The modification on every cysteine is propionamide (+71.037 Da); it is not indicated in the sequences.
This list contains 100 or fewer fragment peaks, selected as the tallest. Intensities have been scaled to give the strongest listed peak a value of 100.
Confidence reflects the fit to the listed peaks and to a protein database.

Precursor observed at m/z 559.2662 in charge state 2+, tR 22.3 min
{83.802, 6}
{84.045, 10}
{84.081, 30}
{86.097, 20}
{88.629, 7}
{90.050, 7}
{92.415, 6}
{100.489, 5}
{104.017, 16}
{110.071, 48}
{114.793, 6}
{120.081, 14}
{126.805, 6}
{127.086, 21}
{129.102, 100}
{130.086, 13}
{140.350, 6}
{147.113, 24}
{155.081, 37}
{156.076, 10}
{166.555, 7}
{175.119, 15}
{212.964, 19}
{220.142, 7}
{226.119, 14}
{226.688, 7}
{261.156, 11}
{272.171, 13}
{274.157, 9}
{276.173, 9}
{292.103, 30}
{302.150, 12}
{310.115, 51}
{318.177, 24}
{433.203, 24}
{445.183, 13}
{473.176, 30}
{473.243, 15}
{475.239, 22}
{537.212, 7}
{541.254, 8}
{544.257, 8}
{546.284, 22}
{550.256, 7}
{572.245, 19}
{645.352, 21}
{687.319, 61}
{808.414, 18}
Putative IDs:
1. GDHYVLN(+0.98)GNK (98%)
Chemical formula: C48H72N14O17 | Mass error: -1.9 ppm | Matched intensity: 58% | Bonds covered: 8 of 9 | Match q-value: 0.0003 | Protein: Isovaleryl-CoA dehydrogenase, mitochondrial (IVD, Q3SZI8) | Residues: 187-196 | Observed mass: 1116.518 Da | Order taken from the database: G1-D2
Fragment matches:
129.102	y1-H2O
310.115	b3
110.071	Imm-H
292.103	b3-H2O
84.081	Imm-K-NH3
473.176	b4
318.177	y3
433.203	y4
147.113	y1
546.284	y5
645.352	y6
86.097	Imm-L/I
572.245	b5
808.414	y7
473.243	y8²⁺
445.183	a4
130.086	y1-NH3
261.156	y2
550.256	precursor-H2O²⁺

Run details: Sample origin: Bos taurus. Experimental condition: strain: German Holstein; material: kidney cortex and medulla; medium: total mixed ration, 15% crude protein. The enzyme used for digestion was trypsin. The mass spectrometer used for acquisition was Q Exactive HF.